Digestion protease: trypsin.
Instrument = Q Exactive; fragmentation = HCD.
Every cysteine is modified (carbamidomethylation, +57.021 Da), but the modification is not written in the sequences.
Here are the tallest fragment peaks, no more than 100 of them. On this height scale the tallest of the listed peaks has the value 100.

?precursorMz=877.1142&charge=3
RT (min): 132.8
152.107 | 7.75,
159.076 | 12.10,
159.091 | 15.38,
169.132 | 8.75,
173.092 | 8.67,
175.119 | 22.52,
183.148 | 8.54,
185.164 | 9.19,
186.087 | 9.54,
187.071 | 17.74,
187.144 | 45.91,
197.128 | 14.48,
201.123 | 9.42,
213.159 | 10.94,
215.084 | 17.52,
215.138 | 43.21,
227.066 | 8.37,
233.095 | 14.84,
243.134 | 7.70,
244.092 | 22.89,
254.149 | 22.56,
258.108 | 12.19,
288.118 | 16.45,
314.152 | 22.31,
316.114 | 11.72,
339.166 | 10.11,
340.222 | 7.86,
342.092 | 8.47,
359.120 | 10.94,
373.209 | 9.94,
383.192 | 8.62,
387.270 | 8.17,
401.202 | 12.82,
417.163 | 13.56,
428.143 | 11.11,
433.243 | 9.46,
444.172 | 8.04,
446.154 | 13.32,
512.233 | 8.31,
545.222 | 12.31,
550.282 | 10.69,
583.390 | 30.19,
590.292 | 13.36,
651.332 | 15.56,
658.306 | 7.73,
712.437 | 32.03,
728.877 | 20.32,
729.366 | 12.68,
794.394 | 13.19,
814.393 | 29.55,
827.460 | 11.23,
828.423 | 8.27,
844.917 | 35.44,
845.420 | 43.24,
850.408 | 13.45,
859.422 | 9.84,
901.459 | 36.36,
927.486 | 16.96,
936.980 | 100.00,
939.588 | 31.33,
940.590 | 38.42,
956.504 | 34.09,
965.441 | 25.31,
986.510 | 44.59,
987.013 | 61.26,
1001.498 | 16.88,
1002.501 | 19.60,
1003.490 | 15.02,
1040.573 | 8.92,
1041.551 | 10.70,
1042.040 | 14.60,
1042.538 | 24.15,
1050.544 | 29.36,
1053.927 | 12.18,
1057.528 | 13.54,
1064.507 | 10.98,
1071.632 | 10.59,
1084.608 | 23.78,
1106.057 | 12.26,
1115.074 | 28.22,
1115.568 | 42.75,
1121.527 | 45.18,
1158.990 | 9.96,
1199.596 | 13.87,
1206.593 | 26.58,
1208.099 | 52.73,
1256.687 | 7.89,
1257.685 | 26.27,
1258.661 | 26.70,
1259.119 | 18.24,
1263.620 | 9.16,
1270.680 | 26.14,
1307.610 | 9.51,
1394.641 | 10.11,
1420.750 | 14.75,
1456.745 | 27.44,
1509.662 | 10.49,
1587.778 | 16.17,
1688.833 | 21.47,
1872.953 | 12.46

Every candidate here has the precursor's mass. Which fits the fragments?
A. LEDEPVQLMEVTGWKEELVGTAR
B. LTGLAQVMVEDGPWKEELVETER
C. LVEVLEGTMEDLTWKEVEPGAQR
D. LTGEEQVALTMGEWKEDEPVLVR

LTGEEQVALTMGEWKEDEPVLVR, option D. b and y ions with a match: 3 for A, 5 for B, 4 for C and 26 for D.

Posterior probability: 99%
Assigned peaks: 159.076 int TG, 159.091 imm. W, 175.119 y1, 185.164 int VL-28, 187.071 int GE, 187.144 a2, 197.128 b2-18, 213.159 int VL, 215.084 int TM-18, 215.138 b2, 233.095 int TM, 254.149 b3-18, 258.108 int EQ, 288.118 int TGE, 316.114 int GEE, 373.209 a4, 383.192 b4-18, 387.270 y3, 401.202 b4, 417.163 int TGEE, 444.172 int GEEQ, 512.233 b5-18, 583.390 y5, 658.306 b6, 712.437 y6, 728.877 y12^2+, 794.394 y13^2+, 827.460 y7, 828.423 b8, 844.917 y14^2+, 845.420 y14^2+ isotope, 901.459 y15^2+, 936.980 y16^2+, 956.504 y8, 986.510 y17^2+, 987.013 y17^2+ isotope, 1041.551 y18-18^2+, 1042.040 y18-17^2+, 1042.538 b10, 1050.544 y18^2+, 1084.608 y9, 1106.057 y19-18^2+, 1115.074 y19^2+, 1115.568 y19^2+ isotope, 1199.596 y21-17^2+, 1208.099 y21^2+, 1270.680 y10, 1456.745 y12, 1587.778 y13, 1688.833 y14, 1872.953 y16
Further peaks fit a co-eluting peptide: DQDSWGVDLM[+15.9949]WEQK (2+), giving 244.092 b2, 359.120 b3, 446.154 b4, 590.292 y4, 850.408 y6, 965.441 y7, 1064.507 y8, 1121.527 y9, 1307.610 y10, 1394.641 y11, 1509.662 y12